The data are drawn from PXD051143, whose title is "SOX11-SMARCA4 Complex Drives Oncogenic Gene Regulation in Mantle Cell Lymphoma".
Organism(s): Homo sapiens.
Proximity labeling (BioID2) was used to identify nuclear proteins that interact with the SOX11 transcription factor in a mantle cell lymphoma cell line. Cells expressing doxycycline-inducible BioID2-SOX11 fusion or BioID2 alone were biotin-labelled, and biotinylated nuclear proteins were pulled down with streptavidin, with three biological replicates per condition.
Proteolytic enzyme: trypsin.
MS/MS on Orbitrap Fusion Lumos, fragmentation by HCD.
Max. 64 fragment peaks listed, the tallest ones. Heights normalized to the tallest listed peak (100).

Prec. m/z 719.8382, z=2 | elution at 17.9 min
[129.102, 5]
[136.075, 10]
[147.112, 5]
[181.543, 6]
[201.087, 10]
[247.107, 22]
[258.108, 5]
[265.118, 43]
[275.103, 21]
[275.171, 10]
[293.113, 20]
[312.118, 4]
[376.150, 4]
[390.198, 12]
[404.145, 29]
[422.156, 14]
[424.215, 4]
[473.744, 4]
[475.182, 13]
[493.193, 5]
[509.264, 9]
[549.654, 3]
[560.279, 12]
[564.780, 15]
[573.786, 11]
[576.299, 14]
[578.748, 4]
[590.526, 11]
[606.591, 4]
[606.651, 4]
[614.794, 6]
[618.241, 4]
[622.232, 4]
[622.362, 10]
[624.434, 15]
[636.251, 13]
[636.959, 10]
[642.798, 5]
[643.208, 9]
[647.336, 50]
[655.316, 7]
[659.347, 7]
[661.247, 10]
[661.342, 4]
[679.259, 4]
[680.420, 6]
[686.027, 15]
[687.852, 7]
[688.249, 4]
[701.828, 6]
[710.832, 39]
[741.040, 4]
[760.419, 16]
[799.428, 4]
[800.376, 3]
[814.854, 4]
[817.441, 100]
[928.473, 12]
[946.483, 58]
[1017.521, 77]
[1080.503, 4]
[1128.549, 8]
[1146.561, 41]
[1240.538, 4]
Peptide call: EYEAEGIAK(cm)DGAK (0.75)
Precursor neutral mass: 1437.662 Da
Fragment assignments: 147.112 (y1), 275.171 (y3), 390.198 (y4), 576.299 (y5), 647.336 (y6), 760.419 (y7), 817.441 (y8), 946.483 (y9), 473.744 (y9 2+), 1017.521 (y10), 509.264 (y10 2+), 1146.561 (y11), 573.786 (y11 2+), 655.316 (y12 2+), 293.113 (b2), 422.156 (b3), 493.193 (b4), 622.232 (b5), 679.259 (b6), 129.102 (y1-H2O), 799.428 (y8-H2O), 928.473 (y9-H2O), 1128.549 (y11-H2O), 564.780 (y11-H2O 2+), 275.103 (b2-H2O), 404.145 (b3-H2O), 475.182 (b4-H2O), 661.247 (b6-H2O), 265.118 (a2), 710.832 (parent-H2O 2+), 201.087 (EA internal), 258.108 (AEG internal), 136.075 (Imm-Y)